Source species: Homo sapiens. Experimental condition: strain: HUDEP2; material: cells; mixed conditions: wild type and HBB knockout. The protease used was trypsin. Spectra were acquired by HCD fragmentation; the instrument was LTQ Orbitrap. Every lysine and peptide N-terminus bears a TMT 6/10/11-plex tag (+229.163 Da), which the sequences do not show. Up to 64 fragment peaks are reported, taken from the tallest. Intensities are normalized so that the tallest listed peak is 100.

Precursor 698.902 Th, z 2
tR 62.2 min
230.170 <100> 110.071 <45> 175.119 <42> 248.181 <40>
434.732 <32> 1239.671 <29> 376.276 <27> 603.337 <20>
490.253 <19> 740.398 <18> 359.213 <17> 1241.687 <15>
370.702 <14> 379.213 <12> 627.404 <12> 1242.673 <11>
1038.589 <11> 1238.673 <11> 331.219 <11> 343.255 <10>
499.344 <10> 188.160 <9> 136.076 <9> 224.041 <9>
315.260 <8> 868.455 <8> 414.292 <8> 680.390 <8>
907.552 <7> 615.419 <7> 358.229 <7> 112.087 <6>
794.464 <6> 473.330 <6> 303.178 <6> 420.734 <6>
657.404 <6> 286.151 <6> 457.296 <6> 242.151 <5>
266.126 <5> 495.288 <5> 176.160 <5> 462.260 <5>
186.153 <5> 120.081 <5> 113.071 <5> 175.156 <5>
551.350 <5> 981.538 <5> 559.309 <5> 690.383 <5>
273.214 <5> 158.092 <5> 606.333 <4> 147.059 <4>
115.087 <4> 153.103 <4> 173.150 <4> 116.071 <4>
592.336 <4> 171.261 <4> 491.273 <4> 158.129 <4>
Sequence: EMLHQIIQR
Assignment confidence: 99%
Modifications: only the fixed ones
Formula: C58[13C]4H106N17[15N]O16S
Monoisotopic mass: 1395.7859 Da
Backbone bonds with an ion: 8 of 8
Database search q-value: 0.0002
Species: Homo sapiens
Order not fixed by the main ion series: none
Marked peaks: y1 = 175.12 | y2 = 303.18 | y5 = 657.40 | y6 = 794.46 | y7 = 907.55 | y8 = 1038.59 | b1 = 359.21 | b2 = 490.25 | b3 = 603.34 | b4 = 740.40 | b4++ = 370.70 | b5 = 868.46 | b5++ = 434.73 | b6 = 981.54 | b6++ = 491.27 | y1-NH3 = 158.09 | y2-NH3 = 286.15 | a1 = 331.22 | a2 = 462.26 | parent-NH3++ = 690.38 | imm. H = 110.07 | imm. R-NH3 = 112.09 | cleaved tag = 230.17